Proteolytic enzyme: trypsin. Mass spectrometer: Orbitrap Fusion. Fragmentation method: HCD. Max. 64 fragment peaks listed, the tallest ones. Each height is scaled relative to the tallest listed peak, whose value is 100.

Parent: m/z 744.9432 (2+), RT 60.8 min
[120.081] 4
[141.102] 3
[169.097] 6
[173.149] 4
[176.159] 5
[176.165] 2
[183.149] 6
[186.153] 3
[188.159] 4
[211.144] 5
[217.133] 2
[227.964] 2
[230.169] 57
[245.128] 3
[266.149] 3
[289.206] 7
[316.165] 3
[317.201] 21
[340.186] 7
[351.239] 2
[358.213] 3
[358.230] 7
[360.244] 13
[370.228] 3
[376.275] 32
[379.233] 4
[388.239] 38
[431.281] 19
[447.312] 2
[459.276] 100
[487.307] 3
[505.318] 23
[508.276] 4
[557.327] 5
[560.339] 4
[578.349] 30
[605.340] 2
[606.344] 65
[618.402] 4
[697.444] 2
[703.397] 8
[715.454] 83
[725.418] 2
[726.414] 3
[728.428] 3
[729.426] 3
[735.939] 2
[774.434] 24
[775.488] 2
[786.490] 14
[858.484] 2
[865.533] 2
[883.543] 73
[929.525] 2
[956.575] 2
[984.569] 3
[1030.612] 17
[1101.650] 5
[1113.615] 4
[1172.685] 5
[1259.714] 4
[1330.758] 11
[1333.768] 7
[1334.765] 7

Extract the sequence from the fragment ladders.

The precursor has m/z 744.9432 and charge 2+, which gives a neutral mass of 1487.872 Da.

Stepping through the y ions from the C-terminus, beginning from water plus a proton (19.018):
y1 376.275: +357.257 = K(+229.16)
y2 505.318: +129.043 = E
y3 618.402: +113.084 = L/I
y4 715.454: +97.052 = P
y5 786.490: +71.036 = A
y6 883.543: +97.053 = P
y7 1030.612: +147.069 = F
y8 1101.650: +71.038 = A
y9 1172.685: +71.035 = A
What is left from the last y ion to MH+: 316.19 = S with the terminal +229.16

b series, N-terminal residue first, counted from a proton (1.007):
b1 317.201: +316.194 = S with the terminal +229.16
b2 388.239: +71.038 = A
b3 459.276: +71.037 = A
b4 606.344: +147.068 = F
b5 703.397: +97.053 = P
b6 774.434: +71.037 = A
b8 984.569: +210.135 = a gap that may be L/I + P (this step gives no order)
b9 1113.615: +129.046 = E
Gap from the last b ion to MH+ - H2O: 357.25 = K(+229.16)

The match is (tmt)-SAAFPAPIEK(tmt) (calculated mass 1487.875 Da). Note that the steps do not separate L from I.

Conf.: 99%
Matched peaks: b3 (459.276); y4 (715.454); y6 (883.543); b4 (606.344); cleaved tag (230.169); b2 (388.239); y1 (376.275); a4 (578.349); b6 (774.434); y2 (505.318); b1 (317.201); a3 (431.281); y7 (1030.612); y5 (786.490); a2 (360.244); b5 (703.397); a1 (289.206); internal PIE (340.186); internal PA (169.097); internal PI-28 (183.149); y9 (1172.685); internal PI (211.144); y8 (1101.650); immonium F (120.081); y3 (618.402); b9 (1113.615); internal PAPI (379.233); internal PAPIE (508.276); b2-18 (370.228); internal AFP (316.165); internal PA-28 (141.102); b8 (984.569); y2-18 (487.307); internal PAP (266.149); internal FP (245.128); y4-18 (697.444); a8 (956.575); precursor-18^2 (735.939); y6-18 (865.533); internal FP-28 (217.133)